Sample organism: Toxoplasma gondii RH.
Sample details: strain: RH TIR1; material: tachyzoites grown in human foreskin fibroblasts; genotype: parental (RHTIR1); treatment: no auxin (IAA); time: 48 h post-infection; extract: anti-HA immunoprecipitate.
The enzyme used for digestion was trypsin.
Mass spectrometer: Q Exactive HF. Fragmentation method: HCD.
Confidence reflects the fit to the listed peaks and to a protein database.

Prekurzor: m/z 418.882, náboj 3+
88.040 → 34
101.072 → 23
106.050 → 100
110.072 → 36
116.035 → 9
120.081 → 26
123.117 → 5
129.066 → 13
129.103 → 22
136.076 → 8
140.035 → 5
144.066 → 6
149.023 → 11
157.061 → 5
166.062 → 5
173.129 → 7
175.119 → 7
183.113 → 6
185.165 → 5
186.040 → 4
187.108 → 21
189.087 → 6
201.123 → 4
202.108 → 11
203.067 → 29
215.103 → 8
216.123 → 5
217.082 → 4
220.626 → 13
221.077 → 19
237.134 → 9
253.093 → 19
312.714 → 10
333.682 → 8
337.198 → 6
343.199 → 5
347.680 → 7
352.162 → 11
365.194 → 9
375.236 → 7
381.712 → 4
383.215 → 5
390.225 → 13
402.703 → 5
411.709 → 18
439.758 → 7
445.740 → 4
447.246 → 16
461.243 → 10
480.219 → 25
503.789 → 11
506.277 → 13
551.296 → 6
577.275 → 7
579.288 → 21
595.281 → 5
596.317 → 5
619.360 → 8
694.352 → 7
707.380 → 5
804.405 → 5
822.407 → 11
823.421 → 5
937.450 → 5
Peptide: GAVHDVKDVLDS
Estimated probability: 0.99
Modifications: none
Formula: C53H87N15O20
Theoretical neutral mass: 1253.6252 Da
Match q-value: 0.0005
From protein: Dermcidin (DCD, P81605)
Location: 97-108
Taxon: Homo sapiens
Residues whose order the peaks leave open: G1-A2, V3-H4
Peak annotations: 106.05 = y1; 110.07 = immonium H; 88.04 = y1-H2O; 203.07 = y2-H2O; 480.22 = b5; 101.07 = a2; 579.29 = b6; 187.11 = internal DV-CO; 253.09 = internal HD; 221.08 = y2; 411.71 = b8^2; 129.07 = b2; 822.41 = b8; 352.16 = internal VHD; 461.24 = b9^2; 365.19 = b4; 237.13 = internal VH; 215.10 = internal DV; 337.20 = a4; 551.30 = a6; 402.70 = b8-H2O^2; 804.41 = b8-H2O; 707.38 = b7; 343.20 = internal DVK